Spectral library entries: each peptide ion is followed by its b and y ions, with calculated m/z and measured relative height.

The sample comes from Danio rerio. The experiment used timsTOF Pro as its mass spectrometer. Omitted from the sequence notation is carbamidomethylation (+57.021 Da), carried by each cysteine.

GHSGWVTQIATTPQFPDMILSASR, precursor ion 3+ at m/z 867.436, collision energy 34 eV
262.151 285 y2
333.188 285 y3
420.220 369 y4
483.743 999 b9²⁺
495.258 975 y9²⁺
519.262 321 b10²⁺
525.220 119 b5
533.304 642 y5
568.792 440 y10²⁺
569.786 345 b11²⁺
624.289 868 b6
646.388 369 y6
681.348 464 y12²⁺
725.337 262 b7
806.399 262 b15²⁺
853.395 155 b8
874.456 416 y16²⁺
966.479 928 b9
977.959 404 b18²⁺
989.009 238 y18²⁺
989.508 297 y9
1037.516 274 b10
1038.543 107 y19²⁺
1091.043 380 b20²⁺
1239.612 107 b12
1361.688 392 y12

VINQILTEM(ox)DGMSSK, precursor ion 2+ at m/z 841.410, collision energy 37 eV
213.160 382 b2
234.145 455 y2
321.177 195 y3
327.203 284 b3
452.217 203 y4
455.261 828 b4
509.239 999 y5
568.345 942 b5
624.266 81 y6
681.429 162 b6
771.301 317 y7
782.477 374 b7
900.344 89 y8
911.520 162 b8
1001.391 146 y9
1114.475 276 y10
1227.560 325 y11

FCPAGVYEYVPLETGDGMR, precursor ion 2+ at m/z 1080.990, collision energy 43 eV
308.106 622 b2
363.181 217 y3
476.196 261 b4
478.208 326 y4
533.218 239 b5
535.229 622 y5
632.286 999 b6
636.277 355 y6
765.320 203 y7
795.349 478 b7
924.392 275 b8
975.456 861 y9
1074.525 80 y10
1087.455 65 b9
1186.524 65 b10
1237.588 65 y11
1283.577 65 b11
1366.631 275 y12
1529.694 72 y13

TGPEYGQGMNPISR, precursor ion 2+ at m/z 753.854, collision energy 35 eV
262.151 999 y2
375.235 562 y3
385.172 937 b4
472.288 812 y4
548.235 759 b5
586.331 250 y5
605.257 416 b6
717.371 208 y6
733.315 562 b7
774.393 541 y7
790.337 531 b8
902.451 416 y8
959.473 104 y9
1035.420 458 b10
1122.536 219 y10
1245.557 94 b12
1251.579 239 y11

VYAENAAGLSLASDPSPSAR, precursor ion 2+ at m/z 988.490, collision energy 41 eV
263.139 871 b2
334.176 999 b3
430.241 512 y4
463.219 948 b4
614.326 819 y6
648.299 461 b6
719.336 640 b7
816.385 819 y8
1000.506 282 y10
1089.557 256 b11

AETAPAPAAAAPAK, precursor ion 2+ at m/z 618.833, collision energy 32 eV
302.135 999 b3
315.203 402 y3
373.172 558 b4
386.240 947 y4
457.277 843 y5
470.225 480 b5
528.314 714 y6
541.262 804 b6
599.351 143 y7
696.404 688 y8
767.441 480 y9
864.494 726 y10
935.531 272 y11
1036.579 519 y12

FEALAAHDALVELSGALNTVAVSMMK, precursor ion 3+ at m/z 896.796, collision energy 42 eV
348.155 360 b3
463.722 110 b9²⁺
496.226 430 y4
595.294 250 y5
603.314 999 b6
666.331 310 y6
765.400 100 y7
855.400 310 b8
962.494 380 b19²⁺
980.490 350 y9
1039.521 270 b10
1138.589 220 b11
1221.633 120 y12

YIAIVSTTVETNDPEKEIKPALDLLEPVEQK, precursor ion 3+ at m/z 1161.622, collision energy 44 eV
277.155 257 b2
348.192 999 b3
404.214 135 y3
461.276 405 b4
560.344 391 b5
600.335 594 y5
647.376 364 b6
729.378 823 y6
740.424 378 y13²⁺
842.462 162 y7
861.488 513 y15²⁺
881.449 702 b16²⁺
945.970 540 b17²⁺
955.546 122 y8
1002.512 635 b18²⁺
1038.583 513 y18²⁺
1066.560 648 b19²⁺
1096.096 580 y19²⁺
1178.630 283 b11
1203.642 149 y21²⁺
1351.747 554 y12
1418.745 149 y25²⁺
1462.261 270 y26²⁺

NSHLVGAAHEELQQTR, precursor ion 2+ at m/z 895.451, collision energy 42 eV
276.167 517 y2
339.141 635 b3
404.225 494 y3
452.225 999 b4
532.284 329 y4
551.294 681 b5
608.315 670 b6
645.368 129 y5
679.352 235 b7
750.389 646 b8
774.410 235 y6
887.448 270 b9
903.453 435 y7
1040.512 118 y8
1111.549 341 y9
1145.533 106 b11
1182.586 576 y10
1239.608 153 y11
1338.676 223 y12

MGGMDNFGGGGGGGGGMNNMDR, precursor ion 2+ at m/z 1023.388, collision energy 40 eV
246.091 771 b3
290.146 999 y2
377.131 228 b4
421.186 333 y3
492.158 386 b5
535.229 824 y4
606.201 579 b6
649.272 508 y5
753.269 543 b7
780.313 508 y6
810.291 964 b8
837.334 368 y7
867.312 579 b9
894.356 315 y8
924.334 736 b10
951.377 350 y9
981.355 596 b11
1008.399 456 y10
1038.377 350 b12
1065.420 438 y11
1122.442 666 y12
1179.463 806 y13
1236.484 491 y14
1293.506 158 y15
1511.546 193 b18

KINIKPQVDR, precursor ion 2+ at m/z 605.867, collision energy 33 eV
242.186 105 b2
290.146 219 y2
356.229 219 b3
389.214 196 y3
469.313 269 b4
517.273 96 y4
597.408 205 b5
614.326 999 y5
694.461 128 b6
742.421 543 y6
855.505 287 y7
969.548 593 y8
1036.615 41 b9
1082.632 87 y9

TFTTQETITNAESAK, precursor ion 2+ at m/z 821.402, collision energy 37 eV
249.123 449 b2
305.182 449 y3
350.171 612 b3
434.225 540 y4
451.219 306 b4
505.262 459 y5
579.277 245 b5
619.305 387 y6
708.320 347 b6
720.352 999 y7
809.368 194 b7
833.436 591 y8
922.452 489 b8
934.484 398 y9
1023.499 214 b9
1063.527 469 y10
1191.585 92 y11
1292.633 235 y12